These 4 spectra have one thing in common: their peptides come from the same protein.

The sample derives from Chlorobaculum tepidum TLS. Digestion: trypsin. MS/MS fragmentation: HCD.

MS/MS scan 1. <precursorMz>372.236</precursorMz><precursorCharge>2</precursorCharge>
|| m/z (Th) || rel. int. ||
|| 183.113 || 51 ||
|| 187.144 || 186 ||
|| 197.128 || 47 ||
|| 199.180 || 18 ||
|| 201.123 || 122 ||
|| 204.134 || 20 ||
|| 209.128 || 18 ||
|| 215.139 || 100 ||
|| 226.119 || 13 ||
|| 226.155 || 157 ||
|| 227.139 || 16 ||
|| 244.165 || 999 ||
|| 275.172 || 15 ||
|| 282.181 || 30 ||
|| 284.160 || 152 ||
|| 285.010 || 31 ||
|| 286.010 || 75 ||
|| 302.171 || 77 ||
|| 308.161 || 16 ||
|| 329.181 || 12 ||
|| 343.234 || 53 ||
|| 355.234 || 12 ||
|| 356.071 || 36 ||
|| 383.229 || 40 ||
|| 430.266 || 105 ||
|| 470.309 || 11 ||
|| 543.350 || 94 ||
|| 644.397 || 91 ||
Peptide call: VTISVPK, firm
Interpreted peaks: y2+ 244.165; int TI-CO 187.144; y2-H2O+ 226.155; int SVP 284.160; b2+ 201.123; y4+ 430.266; int TI 215.139; y5+ 543.350; y6+ 644.397; int TIS 302.171; y3+ 343.234; b2-H2O+ 183.113; int VP 197.128; b4-H2O+ 383.229; y2-NH3+ 227.139

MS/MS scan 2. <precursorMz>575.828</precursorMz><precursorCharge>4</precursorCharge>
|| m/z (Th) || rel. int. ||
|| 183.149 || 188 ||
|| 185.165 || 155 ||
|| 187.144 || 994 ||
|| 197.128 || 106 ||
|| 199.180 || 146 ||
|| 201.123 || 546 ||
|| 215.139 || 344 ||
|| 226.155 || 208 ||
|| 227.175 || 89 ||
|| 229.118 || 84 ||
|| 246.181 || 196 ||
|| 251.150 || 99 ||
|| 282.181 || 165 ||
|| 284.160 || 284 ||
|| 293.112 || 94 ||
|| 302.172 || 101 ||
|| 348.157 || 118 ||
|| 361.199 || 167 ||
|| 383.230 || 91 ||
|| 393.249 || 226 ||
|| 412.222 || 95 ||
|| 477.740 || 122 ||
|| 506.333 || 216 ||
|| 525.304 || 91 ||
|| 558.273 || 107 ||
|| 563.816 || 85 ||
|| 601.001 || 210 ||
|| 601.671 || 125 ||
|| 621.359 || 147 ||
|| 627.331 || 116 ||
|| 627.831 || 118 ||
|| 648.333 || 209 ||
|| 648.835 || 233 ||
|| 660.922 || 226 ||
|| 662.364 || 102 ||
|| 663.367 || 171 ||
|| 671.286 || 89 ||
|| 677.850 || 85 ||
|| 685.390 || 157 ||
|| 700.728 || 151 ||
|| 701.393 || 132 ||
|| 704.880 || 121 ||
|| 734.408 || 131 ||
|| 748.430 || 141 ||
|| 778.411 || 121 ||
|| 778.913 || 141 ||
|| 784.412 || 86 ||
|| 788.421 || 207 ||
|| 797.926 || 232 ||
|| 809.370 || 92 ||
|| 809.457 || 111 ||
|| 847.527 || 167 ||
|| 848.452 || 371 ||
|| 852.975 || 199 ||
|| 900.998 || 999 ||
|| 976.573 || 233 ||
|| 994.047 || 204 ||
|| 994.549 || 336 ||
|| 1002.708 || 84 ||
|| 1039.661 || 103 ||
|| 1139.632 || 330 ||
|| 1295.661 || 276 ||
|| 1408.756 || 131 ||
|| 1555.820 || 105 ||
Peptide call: VTISVPKGELHYEILDIFVK, firm
Interpreted peaks: y15++ 900.998; b2+ 201.123; y17++ isotope 994.549; y9+ 1139.632; int SVP 284.160; y8+ 976.573; y3+ 393.249; y4+ 506.333; y15+++ 601.001; y13++ 788.421; y17++ 994.047; y2+ 246.181; y7+ 847.527; y18+++ 700.728; y5+ 621.359; y19+++ 734.408; y3++ 197.128; int PKGELH 662.364; int TIS 302.172; int PKGE 412.222; int PKGEL 525.304; b4-H2O+ 383.230

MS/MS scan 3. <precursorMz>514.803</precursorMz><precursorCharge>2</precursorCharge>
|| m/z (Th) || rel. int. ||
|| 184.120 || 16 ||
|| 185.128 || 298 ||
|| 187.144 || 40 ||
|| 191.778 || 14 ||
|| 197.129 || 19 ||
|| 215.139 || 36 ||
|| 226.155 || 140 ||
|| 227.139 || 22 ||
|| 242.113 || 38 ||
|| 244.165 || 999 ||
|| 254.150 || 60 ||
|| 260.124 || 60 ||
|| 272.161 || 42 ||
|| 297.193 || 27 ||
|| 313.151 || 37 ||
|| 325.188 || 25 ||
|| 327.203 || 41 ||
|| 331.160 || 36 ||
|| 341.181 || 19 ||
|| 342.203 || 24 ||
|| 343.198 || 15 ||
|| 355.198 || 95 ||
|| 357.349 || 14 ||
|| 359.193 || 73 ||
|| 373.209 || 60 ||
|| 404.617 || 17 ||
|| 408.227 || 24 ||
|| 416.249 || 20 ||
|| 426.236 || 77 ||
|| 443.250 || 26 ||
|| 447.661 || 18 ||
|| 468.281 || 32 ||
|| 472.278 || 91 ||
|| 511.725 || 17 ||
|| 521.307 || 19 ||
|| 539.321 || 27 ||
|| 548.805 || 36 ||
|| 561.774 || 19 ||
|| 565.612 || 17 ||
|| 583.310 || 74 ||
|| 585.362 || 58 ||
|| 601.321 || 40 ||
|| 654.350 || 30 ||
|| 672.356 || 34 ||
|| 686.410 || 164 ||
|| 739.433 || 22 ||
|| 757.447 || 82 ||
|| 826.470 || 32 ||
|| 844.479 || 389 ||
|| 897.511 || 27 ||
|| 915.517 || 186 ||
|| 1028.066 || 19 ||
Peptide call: LASATILDPK, firm
Interpreted peaks: y2+ 244.165; y8+ 844.479; b2+ 185.128; y9+ 915.517; y6+ 686.410; y2-H2O+ 226.155; y4+ 472.278; y7+ 757.447; b5-H2O+ 426.236; y3+ 359.193; b3-H2O+ 254.150; int SATI 373.209; int SAT 260.124; y5+ 585.362; b3+ 272.161; int TI-CO 187.144; int SAT-H2O 242.113; int TI 215.139; int ASAT 331.160; y8-H2O+ 826.470; y9-H2O+ 897.511; b6-H2O+ 539.321; int TILD 443.250; b4-H2O+ 325.188; int ILD 342.203; y7-H2O+ 739.433; y2-NH3+ 227.139; y3-H2O+ 341.181; int TI-H2O 197.129; b4+ 343.198

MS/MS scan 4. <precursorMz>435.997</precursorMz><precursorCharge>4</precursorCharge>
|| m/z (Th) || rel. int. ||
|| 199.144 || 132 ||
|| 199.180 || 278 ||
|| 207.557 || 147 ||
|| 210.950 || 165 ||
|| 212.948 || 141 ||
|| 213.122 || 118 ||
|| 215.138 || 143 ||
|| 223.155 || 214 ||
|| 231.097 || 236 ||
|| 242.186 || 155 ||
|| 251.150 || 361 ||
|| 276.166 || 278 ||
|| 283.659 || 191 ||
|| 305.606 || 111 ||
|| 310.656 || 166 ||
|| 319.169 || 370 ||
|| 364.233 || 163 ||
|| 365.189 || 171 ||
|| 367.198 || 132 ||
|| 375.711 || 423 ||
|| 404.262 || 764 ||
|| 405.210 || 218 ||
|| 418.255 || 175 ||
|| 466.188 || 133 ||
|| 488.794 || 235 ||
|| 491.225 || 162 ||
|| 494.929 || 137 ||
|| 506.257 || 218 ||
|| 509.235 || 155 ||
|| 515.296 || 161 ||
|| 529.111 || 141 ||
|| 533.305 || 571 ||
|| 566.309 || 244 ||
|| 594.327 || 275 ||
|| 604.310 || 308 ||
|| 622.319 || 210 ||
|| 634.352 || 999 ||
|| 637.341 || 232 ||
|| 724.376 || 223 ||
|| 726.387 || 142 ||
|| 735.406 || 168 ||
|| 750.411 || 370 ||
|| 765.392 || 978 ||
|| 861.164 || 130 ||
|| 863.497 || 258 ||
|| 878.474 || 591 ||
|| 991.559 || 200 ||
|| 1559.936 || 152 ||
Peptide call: LKEELHLLMTETRK, firm
Interpreted peaks: y5+ 634.352; y6+ 765.392; y3+ 404.262; y7+ 878.474; y4+ 533.305; b6++ 375.711; b6+ 750.411; int LH 251.150; b7+ 863.497; int TE 231.097; b8++ 488.794; int LH-CO 223.155; y8+ 991.559; int LHL 364.233; y4-H2O+ 515.296; b2+ 242.186; int EELH 509.235; b6-NH3++ 367.198

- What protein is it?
  Transcription elongation factor GreA (greA, Q8KCH5).

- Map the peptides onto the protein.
  LKEELHLLMTETRK (15-28), LASATILDPK (70-79), VTISVPK (140-146), VTISVPKGELHYEILDIFVK (140-159).

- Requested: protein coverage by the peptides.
  Of the 159 residues in the protein, the peptides cover 44, or 28%.